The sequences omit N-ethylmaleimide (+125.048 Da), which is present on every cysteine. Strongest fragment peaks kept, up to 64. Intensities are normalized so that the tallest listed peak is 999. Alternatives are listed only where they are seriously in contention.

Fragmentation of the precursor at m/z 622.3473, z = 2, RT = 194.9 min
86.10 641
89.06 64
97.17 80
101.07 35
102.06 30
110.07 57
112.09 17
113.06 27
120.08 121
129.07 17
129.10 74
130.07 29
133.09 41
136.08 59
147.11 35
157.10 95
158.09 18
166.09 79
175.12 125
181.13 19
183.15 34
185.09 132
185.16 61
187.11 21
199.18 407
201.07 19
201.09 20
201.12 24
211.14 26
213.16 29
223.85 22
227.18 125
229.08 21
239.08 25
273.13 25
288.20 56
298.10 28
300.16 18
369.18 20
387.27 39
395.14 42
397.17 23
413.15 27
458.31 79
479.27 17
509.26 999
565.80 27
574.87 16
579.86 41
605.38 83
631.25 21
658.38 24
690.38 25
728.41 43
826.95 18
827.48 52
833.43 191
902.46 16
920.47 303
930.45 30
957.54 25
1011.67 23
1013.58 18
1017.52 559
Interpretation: LLPSCFAVLR
P(correct): 99%
Alternatives: none found
Modifications: only the fixed ones | Calculated mass: 1242.6795 Da | Mass error: +0.5 ppm | Explained intensity: 77% | Backbone bonds with an ion: 9 of 9 | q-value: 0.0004 | Taxon: Drosophila melanogaster | Neutral mass: 1242.680 Da
Fragment matches: 86.10 is L/I immonium, 112.09 is R-NH3 immonium, 120.08 is F immonium, 157.10 is int PS-CO, 158.09 is y1-NH3, 175.12 is y1, 183.15 is int LP-CO, 185.09 is int PS, 185.16 is int VL-CO, 199.18 is a2, 211.14 is int LP, 213.16 is int VL, 227.18 is b2, 288.20 is y2, 387.27 is y3, 395.14 is int PSC-H2O, 413.15 is int PSC, 458.31 is y4, 509.26 is y8²⁺, 565.80 is y9²⁺, 605.38 is y5, 631.25 is int PSCFA, 833.43 is y6, 902.46 is y7-H2O, 920.47 is y7, 1017.52 is y8

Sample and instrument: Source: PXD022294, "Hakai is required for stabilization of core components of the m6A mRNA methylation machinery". Sample source (organism): Drosophila melanogaster. Experimental condition: strain: S2R+; material: cells; genotype: control knockdown (lacZ dsRNA). The digestion used trypsin. Fragmentation was carried out by HCD, with Q Exactive Plus as the instrument.